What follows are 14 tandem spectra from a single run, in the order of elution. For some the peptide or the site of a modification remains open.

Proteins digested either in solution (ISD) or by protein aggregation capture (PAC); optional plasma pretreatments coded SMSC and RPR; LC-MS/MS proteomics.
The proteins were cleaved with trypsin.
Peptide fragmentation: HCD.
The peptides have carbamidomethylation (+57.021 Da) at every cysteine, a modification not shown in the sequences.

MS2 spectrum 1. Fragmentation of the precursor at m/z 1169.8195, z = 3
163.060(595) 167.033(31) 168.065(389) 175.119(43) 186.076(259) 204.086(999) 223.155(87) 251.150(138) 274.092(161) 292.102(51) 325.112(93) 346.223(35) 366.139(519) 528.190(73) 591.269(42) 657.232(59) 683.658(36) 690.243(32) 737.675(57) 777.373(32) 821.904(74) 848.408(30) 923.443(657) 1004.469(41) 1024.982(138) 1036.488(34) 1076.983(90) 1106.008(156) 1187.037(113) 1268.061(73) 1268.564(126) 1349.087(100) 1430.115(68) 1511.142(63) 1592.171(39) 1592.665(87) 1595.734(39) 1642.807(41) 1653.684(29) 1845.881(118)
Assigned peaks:
| m/z | ion |
|---|---|
| 175.119 | y1 |
| 591.269 | y5 |
| 777.373 | y7 |
| 848.408 | y8 |
| 1036.488 | y10 |
| 251.150 | b2 |
| 346.223 | b3-H2O |
| 223.155 | a2 |
| 168.065 | ox HexNAc-2H2O |
| 186.076 | ox HexNAc-H2O |
| 204.086 | ox HexNAc |
| 366.139 | ox HexHexNAc |
| 528.190 | ox Hex2HexNAc |
| 683.658 | Y2+++ |
| 737.675 | Y3+++ |
| 821.904 | Y0++ |
| 923.443 | Y1++ |
| 1024.982 | Y2++ |
| 1106.008 | Y3++ |
| 1187.037 | Y4++ |
| 1268.061 | Y5++ |
| 1642.807 | Y0 |
| 1845.881 | Y1 |
| 1268.564 | Y5++ isotope |
Best candidate: HLLENSTASVSEAER with an N-glycan of about 1865 Da, composition not settled [strong]

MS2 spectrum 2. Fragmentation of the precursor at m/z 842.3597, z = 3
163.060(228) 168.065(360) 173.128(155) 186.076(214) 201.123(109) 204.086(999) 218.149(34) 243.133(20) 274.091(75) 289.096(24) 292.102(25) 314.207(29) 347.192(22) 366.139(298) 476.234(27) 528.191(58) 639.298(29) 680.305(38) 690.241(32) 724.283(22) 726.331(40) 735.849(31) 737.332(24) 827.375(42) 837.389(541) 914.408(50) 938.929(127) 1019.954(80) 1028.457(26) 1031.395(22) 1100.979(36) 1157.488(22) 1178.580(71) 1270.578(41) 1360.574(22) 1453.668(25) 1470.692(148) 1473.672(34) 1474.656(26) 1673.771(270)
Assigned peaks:
| m/z | ion |
|---|---|
| 218.149 | y2 |
| 347.192 | y3 |
| 476.234 | y4 |
| 639.298 | y5 |
| 726.331 | y6 |
| 827.375 | y7 |
| 914.408 | y8 |
| 1028.457 | y9 |
| 1157.488 | y10 |
| 1270.578 | y11 |
| 201.123 | b2 |
| 314.207 | b3 |
| 173.128 | a2 |
| 168.065 | ox HexNAc-2H2O |
| 186.076 | ox HexNAc-H2O |
| 204.086 | ox HexNAc |
| 366.139 | ox HexHexNAc |
| 528.191 | ox Hex2HexNAc |
| 680.305 | Y3+++ |
| 735.849 | Y0++ |
| 837.389 | Y1++ |
| 938.929 | Y2++ |
| 1019.954 | Y3++ |
| 1100.979 | Y4++ |
| 1470.692 | Y0 |
| 1673.771 | Y1 |
| 243.133 | LE internal |
Best candidate: TVLENSTSYEEAK, glycosylated (about 1054 Da of glycan, composition uncertain) [strong]

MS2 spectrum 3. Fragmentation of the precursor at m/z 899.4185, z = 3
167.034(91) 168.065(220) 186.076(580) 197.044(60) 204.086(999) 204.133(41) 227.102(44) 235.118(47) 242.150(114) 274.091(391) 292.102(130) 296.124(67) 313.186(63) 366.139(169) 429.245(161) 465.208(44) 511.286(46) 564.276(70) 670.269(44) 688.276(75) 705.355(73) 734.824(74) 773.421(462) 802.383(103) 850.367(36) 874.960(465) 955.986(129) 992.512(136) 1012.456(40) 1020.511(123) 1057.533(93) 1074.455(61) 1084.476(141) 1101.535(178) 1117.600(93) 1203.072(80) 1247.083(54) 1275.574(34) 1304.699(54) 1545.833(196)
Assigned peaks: none
Best candidate: no reliable match

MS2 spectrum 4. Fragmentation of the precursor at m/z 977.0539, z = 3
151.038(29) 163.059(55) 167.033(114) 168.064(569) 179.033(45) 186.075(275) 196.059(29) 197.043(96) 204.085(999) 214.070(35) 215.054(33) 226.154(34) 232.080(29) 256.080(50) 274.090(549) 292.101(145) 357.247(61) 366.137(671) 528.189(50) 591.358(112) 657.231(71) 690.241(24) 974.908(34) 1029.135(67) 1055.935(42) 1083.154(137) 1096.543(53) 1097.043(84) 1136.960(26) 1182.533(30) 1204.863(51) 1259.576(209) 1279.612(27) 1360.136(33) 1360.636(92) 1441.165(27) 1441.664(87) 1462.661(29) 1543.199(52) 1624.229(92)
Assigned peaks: none
Best candidate: unidentified

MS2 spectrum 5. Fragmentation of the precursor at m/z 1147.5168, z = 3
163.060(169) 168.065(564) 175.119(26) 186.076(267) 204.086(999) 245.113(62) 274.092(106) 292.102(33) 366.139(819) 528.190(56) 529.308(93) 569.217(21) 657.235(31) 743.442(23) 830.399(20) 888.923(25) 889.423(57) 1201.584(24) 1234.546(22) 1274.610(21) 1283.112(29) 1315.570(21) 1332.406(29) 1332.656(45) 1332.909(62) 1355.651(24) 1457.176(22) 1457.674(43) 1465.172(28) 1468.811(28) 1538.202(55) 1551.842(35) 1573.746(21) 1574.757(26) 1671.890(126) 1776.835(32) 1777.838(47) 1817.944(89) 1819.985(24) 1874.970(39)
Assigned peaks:
| m/z | ion |
|---|---|
| 175.119 | y1 |
| 529.308 | y5 |
| 743.442 | y7 |
| 168.065 | ox HexNAc-2H2O |
| 186.076 | ox HexNAc-H2O |
| 204.086 | ox HexNAc |
| 366.139 | ox HexHexNAc |
| 528.190 | ox Hex2HexNAc |
| 1468.811 | Y0 |
| 1671.890 | Y1 |
| 1817.944 | Y1+Fuc |
| 1874.970 | Y2 |
Best candidate: VEAAQNLTLPGSLR plus an N-glycan near 1972 Da; its composition is open [strong]

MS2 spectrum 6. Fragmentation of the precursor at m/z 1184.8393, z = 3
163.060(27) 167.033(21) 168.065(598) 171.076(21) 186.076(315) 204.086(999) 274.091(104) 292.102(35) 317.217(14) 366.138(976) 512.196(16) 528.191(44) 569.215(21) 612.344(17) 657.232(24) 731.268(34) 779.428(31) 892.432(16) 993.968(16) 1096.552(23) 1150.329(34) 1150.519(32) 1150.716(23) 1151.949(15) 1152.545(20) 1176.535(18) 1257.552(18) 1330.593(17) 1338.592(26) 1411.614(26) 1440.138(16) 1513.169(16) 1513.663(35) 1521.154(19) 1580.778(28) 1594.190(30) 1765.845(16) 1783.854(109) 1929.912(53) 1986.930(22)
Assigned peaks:
| m/z | ion |
|---|---|
| 317.217 | y3 |
| 779.428 | y7 |
| 1096.552 | y10 |
| 168.065 | ox HexNAc-2H2O |
| 186.076 | ox HexNAc-H2O |
| 204.086 | ox HexNAc |
| 366.138 | ox HexHexNAc |
| 512.196 | ox HexHexNAcFuc |
| 528.191 | ox Hex2HexNAc |
| 892.432 | Y1++ |
| 993.968 | Y2++ |
| 1580.778 | Y0 |
| 1783.854 | Y1 |
| 1929.912 | Y1+Fuc |
| 1986.930 | Y2 |
Best candidate: EAGNITTDGYEILGK with an N-glycan of about 1972 Da, composition not settled [strong]

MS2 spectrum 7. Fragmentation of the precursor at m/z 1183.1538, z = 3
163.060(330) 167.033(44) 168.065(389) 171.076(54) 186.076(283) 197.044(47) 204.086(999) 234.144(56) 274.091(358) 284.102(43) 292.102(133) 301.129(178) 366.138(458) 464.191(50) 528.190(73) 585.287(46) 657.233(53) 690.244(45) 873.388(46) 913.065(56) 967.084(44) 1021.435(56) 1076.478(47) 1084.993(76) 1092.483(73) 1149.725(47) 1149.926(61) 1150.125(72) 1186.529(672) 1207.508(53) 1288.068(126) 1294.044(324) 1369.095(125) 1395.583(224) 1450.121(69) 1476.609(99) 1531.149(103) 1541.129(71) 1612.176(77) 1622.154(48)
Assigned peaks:
| m/z | ion |
|---|---|
| 234.144 | y2 |
| 585.287 | y5 |
| 1092.483 | y10 |
| 1207.508 | y11 |
| 301.129 | b2 |
| 464.191 | b3 |
| 168.065 | ox HexNAc-2H2O |
| 186.076 | ox HexNAc-H2O |
| 204.086 | ox HexNAc |
| 366.138 | ox HexHexNAc |
| 528.190 | ox Hex2HexNAc |
| 913.065 | Y3+++ |
| 967.084 | Y4+++ |
| 1084.993 | Y0++ |
| 1186.529 | Y1++ |
| 1288.068 | Y2++ |
| 1369.095 | Y3++ |
| 1450.121 | Y4++ |
| 1531.149 | Y5++ |
Best candidate: YHYNGTLLDGTSFDTSYSK with an N-glycan of about 1378 Da, composition not settled [strong]

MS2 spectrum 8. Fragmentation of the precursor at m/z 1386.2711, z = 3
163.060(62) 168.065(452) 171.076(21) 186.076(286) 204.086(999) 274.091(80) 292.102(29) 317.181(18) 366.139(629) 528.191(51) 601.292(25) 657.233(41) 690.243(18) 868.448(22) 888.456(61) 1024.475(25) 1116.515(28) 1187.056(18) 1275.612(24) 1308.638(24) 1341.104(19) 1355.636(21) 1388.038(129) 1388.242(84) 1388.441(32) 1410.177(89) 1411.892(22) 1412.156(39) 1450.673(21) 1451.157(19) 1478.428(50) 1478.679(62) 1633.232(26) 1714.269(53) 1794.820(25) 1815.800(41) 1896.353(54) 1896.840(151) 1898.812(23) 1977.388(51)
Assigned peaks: none
Best candidate: unassigned

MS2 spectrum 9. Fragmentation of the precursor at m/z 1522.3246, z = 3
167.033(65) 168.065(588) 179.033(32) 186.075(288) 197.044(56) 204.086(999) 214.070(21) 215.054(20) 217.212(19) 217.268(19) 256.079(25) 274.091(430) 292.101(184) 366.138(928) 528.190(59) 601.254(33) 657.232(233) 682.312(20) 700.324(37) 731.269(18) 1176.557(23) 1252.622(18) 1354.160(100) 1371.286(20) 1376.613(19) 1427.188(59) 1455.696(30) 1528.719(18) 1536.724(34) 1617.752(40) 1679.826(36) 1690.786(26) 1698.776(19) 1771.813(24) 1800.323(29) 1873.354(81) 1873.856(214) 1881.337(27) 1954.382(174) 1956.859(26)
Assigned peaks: none
Best candidate: none found

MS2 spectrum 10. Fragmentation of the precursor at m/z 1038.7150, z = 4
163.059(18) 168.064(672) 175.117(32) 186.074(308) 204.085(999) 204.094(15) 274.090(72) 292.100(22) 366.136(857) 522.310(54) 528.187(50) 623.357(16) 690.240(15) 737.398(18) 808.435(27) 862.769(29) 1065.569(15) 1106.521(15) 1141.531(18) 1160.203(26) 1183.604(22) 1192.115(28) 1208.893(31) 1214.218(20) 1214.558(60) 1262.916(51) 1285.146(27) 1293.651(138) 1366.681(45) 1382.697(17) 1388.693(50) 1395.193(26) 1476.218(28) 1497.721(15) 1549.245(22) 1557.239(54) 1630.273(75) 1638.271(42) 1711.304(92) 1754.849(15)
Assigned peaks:
| m/z | ion |
|---|---|
| 175.117 | y1 |
| 522.310 | y4 |
| 623.357 | y5 |
| 737.398 | y6 |
| 808.435 | y7 |
| 1065.569 | y10 |
| 168.064 | ox HexNAc-2H2O |
| 186.074 | ox HexNAc-H2O |
| 204.085 | ox HexNAc |
| 366.136 | ox HexHexNAc |
| 528.187 | ox Hex2HexNAc |
| 862.769 | Y1+++ |
| 1192.115 | Y0++ |
| 1293.651 | Y1++ |
| 1366.681 | Y1+Fuc++ |
| 1395.193 | Y2++ |
| 1476.218 | Y3++ |
| 1557.239 | Y4++ |
| 1638.271 | Y5++ |
Best candidate: LGLSFNSISAVDNGSLANTPHLR, glycosylated (about 1769 Da of glycan, composition uncertain) [strong]

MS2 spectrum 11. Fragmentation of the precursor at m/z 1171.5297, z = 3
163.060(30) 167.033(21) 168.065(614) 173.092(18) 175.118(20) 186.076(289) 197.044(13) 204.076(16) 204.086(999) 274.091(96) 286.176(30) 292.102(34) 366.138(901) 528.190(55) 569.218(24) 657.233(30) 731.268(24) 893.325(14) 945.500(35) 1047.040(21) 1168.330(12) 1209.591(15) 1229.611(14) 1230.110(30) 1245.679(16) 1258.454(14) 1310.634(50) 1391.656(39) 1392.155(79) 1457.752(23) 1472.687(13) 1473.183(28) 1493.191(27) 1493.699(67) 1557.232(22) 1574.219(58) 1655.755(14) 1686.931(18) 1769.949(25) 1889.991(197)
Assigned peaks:
| m/z | ion |
|---|---|
| 175.118 | y1 |
| 173.092 | b2 |
| 286.176 | b3 |
| 168.065 | ox HexNAc-2H2O |
| 186.076 | ox HexNAc-H2O |
| 204.086 | ox HexNAc |
| 366.138 | ox HexHexNAc |
| 528.190 | ox Hex2HexNAc |
| 945.500 | Y1++ |
| 1047.040 | Y2++ |
| 1686.931 | Y0 |
| 1889.991 | Y1 |
Best candidate: TALFPDLLAQGNASLR with an N-glycan of about 1826 Da, composition not settled [strong]

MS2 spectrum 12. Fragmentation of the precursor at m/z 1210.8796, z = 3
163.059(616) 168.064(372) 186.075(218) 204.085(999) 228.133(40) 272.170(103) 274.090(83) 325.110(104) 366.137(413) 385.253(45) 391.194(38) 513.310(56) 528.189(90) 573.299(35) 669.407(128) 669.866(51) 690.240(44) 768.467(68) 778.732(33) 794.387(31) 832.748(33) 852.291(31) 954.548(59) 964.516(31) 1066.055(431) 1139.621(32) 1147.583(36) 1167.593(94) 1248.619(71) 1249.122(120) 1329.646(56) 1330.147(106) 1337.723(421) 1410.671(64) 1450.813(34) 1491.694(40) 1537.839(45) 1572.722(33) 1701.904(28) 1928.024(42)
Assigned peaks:
| m/z | ion |
|---|---|
| 272.170 | y2 |
| 385.253 | y3 |
| 513.310 | y4 |
| 768.467 | y7 |
| 954.548 | y8 |
| 1139.621 | y10 |
| 1337.723 | y12 |
| 1450.813 | y13 |
| 1537.839 | y14 |
| 228.133 | b2 |
| 391.194 | b3 |
| 573.299 | b5-H2O |
| 168.064 | ox HexNAc-2H2O |
| 186.075 | ox HexNAc-H2O |
| 204.085 | ox HexNAc |
| 366.137 | ox HexHexNAc |
| 528.189 | ox Hex2HexNAc |
| 778.732 | Y2+++ |
| 832.748 | Y3+++ |
| 964.516 | Y0++ |
| 1066.055 | Y1++ |
| 1167.593 | Y2++ |
| 1248.619 | Y3++ |
| 1329.646 | Y4++ |
| 1410.671 | Y5++ |
| 1928.024 | Y0 |
| 1249.122 | Y3++ isotope |
| 1330.147 | Y4++ isotope |
Best candidate: LNYSLPTGQWVGVQLPR with an N-glycan of about 1703 Da, composition not settled [strong]

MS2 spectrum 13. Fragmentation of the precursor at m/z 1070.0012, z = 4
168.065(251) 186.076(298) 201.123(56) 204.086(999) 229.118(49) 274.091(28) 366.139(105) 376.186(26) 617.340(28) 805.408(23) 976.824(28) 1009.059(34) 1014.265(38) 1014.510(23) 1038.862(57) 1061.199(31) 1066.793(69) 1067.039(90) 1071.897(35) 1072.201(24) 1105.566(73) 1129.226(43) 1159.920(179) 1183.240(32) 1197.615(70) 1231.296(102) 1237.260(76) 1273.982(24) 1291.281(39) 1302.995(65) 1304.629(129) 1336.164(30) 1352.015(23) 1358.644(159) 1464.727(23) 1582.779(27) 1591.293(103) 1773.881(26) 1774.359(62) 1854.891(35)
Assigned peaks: none
Best candidate: no peptide assigned

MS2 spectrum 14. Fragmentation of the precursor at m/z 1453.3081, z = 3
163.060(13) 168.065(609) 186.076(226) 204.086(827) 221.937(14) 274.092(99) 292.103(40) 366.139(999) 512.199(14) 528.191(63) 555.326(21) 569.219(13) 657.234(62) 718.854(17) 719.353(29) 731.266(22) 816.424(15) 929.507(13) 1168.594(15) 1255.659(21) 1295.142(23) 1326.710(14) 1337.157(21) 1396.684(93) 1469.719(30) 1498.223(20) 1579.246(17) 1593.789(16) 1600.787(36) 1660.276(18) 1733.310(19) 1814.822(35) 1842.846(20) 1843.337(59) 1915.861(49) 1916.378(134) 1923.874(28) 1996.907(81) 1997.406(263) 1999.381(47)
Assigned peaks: none
Best candidate: unidentified